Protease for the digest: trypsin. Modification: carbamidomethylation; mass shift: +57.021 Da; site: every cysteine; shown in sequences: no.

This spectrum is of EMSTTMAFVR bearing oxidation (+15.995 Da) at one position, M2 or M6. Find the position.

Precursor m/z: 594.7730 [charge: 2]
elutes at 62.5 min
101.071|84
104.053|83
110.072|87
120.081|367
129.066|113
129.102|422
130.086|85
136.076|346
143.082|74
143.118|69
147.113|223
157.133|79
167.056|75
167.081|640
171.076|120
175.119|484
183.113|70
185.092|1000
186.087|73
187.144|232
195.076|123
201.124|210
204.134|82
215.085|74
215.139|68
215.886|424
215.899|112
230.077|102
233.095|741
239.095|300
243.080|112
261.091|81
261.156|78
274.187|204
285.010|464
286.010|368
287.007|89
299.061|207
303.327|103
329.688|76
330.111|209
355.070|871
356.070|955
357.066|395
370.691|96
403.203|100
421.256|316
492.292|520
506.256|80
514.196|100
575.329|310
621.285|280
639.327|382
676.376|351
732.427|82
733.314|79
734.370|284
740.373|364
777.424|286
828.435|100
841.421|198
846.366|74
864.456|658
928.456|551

The peptide is EMSTTM(ox)AFVR; the site is M6. Compatible with y(5) at 639.327, y(6) at 740.373 and y(8) at 928.456: M6. Not compatible: M2.

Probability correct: 99%
Labelled peaks:
233.095 → a(2)
864.456 → y(8)-CH4SO
928.456 → y(8)
492.292 → y(4)
175.119 → y(1)
639.327 → y(5)
120.081 → imm F
740.373 → y(6)
676.376 → y(6)-CH4SO
421.256 → y(3)
575.329 → y(5)-CH4SO
777.424 → y(7)-CH4SO
330.111 → b(3)-H2O
274.187 → y(2)
841.421 → y(7)
243.080 → b(2)-H2O
370.691 → y(6)++
104.053 → imm M
261.091 → b(2)